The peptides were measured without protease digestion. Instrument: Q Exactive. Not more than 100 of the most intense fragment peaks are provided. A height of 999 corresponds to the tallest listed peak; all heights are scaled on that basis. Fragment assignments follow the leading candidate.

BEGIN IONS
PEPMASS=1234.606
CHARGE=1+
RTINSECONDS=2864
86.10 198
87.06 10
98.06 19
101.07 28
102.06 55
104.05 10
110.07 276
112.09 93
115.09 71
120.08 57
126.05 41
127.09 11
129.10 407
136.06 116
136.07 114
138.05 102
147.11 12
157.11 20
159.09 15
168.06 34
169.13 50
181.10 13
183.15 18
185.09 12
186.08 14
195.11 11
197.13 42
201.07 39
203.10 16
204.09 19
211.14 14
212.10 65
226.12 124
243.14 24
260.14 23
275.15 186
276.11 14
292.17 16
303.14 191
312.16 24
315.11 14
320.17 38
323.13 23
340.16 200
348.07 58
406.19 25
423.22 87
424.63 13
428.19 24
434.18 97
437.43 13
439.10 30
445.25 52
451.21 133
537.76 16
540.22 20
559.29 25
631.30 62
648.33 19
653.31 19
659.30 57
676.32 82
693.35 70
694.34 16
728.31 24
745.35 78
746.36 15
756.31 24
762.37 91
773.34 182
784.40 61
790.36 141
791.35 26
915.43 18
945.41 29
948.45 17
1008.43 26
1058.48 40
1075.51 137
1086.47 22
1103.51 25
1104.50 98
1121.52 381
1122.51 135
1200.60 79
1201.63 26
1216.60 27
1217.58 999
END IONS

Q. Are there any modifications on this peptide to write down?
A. No, there is none to report.

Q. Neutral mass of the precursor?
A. 1233.599 Da, i.e. (m/z − 1.00728) × 1.

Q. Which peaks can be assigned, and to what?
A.
immonium L/I 86.10
immonium N 87.06
immonium Q 101.07
immonium M 104.05
immonium R-NH3 112.09
immonium Y 136.07
a2 292.17
NPC internal 315.11
b2 320.17
PQN internal 340.16
a3 423.22
NPCI internal 428.19
y4 445.25
b3 451.21
PQNPC internal 540.22
y5 559.29
a5 648.33
PQNPCI internal 653.31
b5-NH3 659.30
b5 676.32
a6 762.37
b6-NH3 773.34
y7 784.40
b6 790.36
y8 915.43
a9 1075.51
b9-NH3 1086.47
b9 1103.51
prec-H2O 1216.60
prec-NH3 1217.58

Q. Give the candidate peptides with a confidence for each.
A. RYMPQNPCII
Posterior probability: 0.99

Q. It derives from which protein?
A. Histone-binding protein RBBP4 (RBBP4, Q09028), residues 131 to 140.